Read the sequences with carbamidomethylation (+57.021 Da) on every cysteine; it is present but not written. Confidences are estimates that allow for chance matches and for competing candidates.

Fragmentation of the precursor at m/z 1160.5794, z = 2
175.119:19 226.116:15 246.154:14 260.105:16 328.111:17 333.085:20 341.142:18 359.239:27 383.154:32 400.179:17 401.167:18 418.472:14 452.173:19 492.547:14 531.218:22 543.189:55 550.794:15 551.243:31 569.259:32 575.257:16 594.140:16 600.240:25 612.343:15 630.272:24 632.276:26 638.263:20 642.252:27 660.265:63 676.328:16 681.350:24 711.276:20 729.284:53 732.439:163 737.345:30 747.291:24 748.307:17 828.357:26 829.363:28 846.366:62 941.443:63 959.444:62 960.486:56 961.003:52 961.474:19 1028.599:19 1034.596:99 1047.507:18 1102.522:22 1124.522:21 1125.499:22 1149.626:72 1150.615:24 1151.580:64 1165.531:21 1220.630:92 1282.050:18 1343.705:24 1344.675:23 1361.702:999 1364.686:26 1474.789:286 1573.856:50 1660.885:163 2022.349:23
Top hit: EVGDCVSVIPDDSSKPLYLAR (prob. 99%)
Modified residues: only the fixed ones; Calculated mass: 2319.1417 Da; Precursor mass error: +1.1 ppm; Matched intensity: 78%; From protein: DNA (cytosine-5)-methyltransferase 1 (DNMT1, P26358); Location: 758-778; Protein's organism: Homo sapiens
Annotation:
175.119 19 y1+
226.116 15 none
246.154 14 y2+
260.105 16 internal-CV
328.111 17 internal-PDD
333.085 20 internal-GDC
341.142 18 none
359.239 27 y3+
383.154 32 b4-H2O+
400.179 17 none
401.167 18 b4+
418.472 14 none
452.173 19 none
492.547 14 none
531.218 22 none
543.189 55 b5-H2O+
550.794 15 none
551.243 31 none
569.259 32 none
575.257 16 none
594.140 16 none
600.240 25 none
612.343 15 none
630.272 24 internal-PDDSSK
632.276 26 none
638.263 20 none
642.252 27 b6-H2O+
660.265 63 b6+
676.328 16 none
681.350 24 y12++
711.276 20 none
729.284 53 b7-H2O+
732.439 163 y6+
737.345 30 none
747.291 24 b7+
748.307 17 none
828.357 26 b8-H2O+
829.363 28 b8-H2O+ iso1
846.366 62 b8+
941.443 63 b9-H2O+
959.444 62 b9+
960.486 56 y17++
961.003 52 none
961.474 19 none
1028.599 19 none
1034.596 99 y9+
1047.507 18 none
1102.522 22 none
1124.522 21 none
1125.499 22 none
1149.626 72 y10+
1150.615 24 none
1151.580 64 prec-H2O++
1165.531 21 none
1220.630 92 none
1282.050 18 none
1343.705 24 y12-H2O+
1344.675 23 y12-NH3+
1361.702 999 y12+
1364.686 26 none
1474.789 286 y13+
1573.856 50 y14+
1660.885 163 y15+
2022.349 23 none

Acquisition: In terms of species, the sample is from Homo sapiens. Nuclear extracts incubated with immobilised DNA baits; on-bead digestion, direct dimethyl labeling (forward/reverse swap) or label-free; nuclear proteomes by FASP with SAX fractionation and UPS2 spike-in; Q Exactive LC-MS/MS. Conditions of this sample: strain: K562; treatment: none (nuclear proteome); extract: nuclear extract, FASP digest; method: label-free, SAX fractionation; fraction: SAX pH 8. These are HCD spectra.